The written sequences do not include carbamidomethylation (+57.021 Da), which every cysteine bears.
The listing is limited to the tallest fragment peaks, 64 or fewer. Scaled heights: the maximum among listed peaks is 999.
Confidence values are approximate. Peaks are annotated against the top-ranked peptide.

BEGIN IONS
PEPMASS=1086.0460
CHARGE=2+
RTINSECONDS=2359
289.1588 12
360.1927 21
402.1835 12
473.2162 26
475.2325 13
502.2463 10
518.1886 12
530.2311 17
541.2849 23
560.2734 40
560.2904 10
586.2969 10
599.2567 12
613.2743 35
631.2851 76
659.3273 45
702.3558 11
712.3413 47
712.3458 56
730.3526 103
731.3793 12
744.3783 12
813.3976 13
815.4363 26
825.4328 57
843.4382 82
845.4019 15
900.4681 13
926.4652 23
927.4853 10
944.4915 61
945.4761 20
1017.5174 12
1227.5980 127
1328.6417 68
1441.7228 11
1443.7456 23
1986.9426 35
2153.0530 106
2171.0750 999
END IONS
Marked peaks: y3 +GGR 289.1588, y4 +A 360.1927, y6 +AE 560.2734, y9 +DAV 845.4019, y14 1328.6417, y21 1986.9426, b4 402.1835, b5 +A 473.2162, b6 +G 530.2311, b7 +T 631.2851, b8 +V 730.3526, b9 +L 843.4382, b10 +T 944.4915, b13 +PDA 1227.5980, b15 +VD 1441.7228, b7-18 613.2743, b8-18 712.3458, b9-18 825.4328, b10-18 926.4652, a6 502.2463, a8 702.3558, a9 815.4363, p 2171.0750
Proposed peptides:
1) ALCGAGTVLTPDAVDAVAEAGGR (99%)
Modified residues: only the fixed ones
Matched intensity: 83%
Protein match: 2-dehydro-3-deoxy-6-phosphogalactonate aldolase (CCNA_00825, A0A0H3C6E0)
Position in protein: 60-82
Taxon: Caulobacter vibrioides
Neutral mass: 2170.077 Da
Order not fixed by the main ion series: A1-L2, C3-G4, P11-A13, A16-V17, A18-E19, G21-R23

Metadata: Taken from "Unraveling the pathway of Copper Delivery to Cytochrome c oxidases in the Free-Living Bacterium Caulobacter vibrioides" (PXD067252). This one is from Caulobacter vibrioides NA1000. Sample conditions: strain: NA1000; material: whole cells. The sample was digested using trypsin. The instrument was timsTOF Pro.